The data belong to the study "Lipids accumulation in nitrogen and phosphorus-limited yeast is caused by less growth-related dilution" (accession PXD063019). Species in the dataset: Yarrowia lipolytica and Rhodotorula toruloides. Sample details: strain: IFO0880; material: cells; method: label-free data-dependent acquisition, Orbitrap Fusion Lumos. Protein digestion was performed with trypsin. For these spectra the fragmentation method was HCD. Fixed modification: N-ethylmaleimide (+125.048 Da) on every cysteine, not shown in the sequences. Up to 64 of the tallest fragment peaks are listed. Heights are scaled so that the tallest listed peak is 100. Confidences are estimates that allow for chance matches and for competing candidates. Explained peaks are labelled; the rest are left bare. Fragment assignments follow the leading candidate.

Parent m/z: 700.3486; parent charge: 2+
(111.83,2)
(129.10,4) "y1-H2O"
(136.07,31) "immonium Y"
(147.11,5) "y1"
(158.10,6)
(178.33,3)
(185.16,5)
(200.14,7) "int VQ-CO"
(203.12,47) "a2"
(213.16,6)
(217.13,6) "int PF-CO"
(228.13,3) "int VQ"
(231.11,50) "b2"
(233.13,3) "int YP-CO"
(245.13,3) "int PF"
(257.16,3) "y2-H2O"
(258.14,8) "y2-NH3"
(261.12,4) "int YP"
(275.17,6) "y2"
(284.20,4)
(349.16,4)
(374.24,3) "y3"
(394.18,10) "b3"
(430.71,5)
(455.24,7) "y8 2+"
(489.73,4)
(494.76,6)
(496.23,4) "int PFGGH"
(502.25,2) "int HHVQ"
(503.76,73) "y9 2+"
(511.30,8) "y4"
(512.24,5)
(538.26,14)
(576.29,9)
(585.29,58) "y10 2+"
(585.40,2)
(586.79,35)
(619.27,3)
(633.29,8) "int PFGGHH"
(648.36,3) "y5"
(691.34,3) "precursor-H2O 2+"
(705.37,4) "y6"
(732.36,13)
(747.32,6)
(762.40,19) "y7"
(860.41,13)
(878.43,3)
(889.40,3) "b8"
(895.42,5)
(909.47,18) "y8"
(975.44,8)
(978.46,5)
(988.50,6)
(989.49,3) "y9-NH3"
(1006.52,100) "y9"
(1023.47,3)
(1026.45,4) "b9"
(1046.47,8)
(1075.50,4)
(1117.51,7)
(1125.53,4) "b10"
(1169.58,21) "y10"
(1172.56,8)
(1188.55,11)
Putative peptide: MVYPFGGHHVQK, secure, 99%
PTMs: none
Error: -2.9 ppm
Intensity explained: 72%
Cleavages seen: 10 of 11
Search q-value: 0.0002
Measured neutral mass: 1398.683 Da
Specificity: one end was not made by the enzyme
Residues the ladder does not order: M1-V2